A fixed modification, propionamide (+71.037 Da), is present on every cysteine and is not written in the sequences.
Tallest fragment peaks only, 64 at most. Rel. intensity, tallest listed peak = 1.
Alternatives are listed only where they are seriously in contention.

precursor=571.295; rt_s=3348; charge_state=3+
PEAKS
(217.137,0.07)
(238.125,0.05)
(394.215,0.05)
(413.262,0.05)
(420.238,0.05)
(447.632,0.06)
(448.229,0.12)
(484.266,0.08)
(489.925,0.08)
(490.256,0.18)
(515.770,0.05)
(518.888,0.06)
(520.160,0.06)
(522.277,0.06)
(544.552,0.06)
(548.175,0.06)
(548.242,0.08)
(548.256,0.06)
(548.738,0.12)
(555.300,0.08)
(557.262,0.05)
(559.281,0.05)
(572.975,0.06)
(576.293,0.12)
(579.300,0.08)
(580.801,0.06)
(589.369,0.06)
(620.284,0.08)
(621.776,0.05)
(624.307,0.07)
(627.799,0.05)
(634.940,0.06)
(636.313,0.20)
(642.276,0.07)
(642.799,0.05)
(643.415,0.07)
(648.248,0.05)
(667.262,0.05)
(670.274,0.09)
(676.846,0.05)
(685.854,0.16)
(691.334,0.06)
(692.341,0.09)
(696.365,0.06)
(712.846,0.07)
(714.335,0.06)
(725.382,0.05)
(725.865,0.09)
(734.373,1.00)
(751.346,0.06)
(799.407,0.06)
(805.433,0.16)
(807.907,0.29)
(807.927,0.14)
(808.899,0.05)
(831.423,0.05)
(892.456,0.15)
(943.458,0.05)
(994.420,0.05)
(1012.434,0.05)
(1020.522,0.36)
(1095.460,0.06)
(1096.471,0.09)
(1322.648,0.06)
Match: PFPVNHGASSEDTLLK
ID confidence: 99%
Share of listed intensity explained: 52%; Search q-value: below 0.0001; From protein: Ubiquitin carboxyl-terminal hydrolase isozyme L1 (UCHL1, P09936); Protein positions: 180-195; Precursor neutral mass: 1710.863 Da
What each peak is:
734.373,y14++
1020.522,y10
807.907,y15++
636.313,y12++
805.433,y7
685.854,y13++
892.456,y8
448.229,PVNH internal
576.293,PVNHGA internal
725.865,y14-NH3++
692.341,b6
555.300,b5
579.300,y11++
217.137,a2
799.407,y15-NH3++
725.382,y14-H2O++
394.215,y7-H2O++
627.799,y12-NH3++
676.846,y13-H2O++

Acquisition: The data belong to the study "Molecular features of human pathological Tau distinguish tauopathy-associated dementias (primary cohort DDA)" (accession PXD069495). The material is from Homo sapiens. Conditions of this sample: material: cerebral cortex; clinical group: Alzheimer disease; extract: sarkosyl-insoluble fraction. Proteolysis: trypsin. Measurements were performed with timsTOF Pro as the instrument.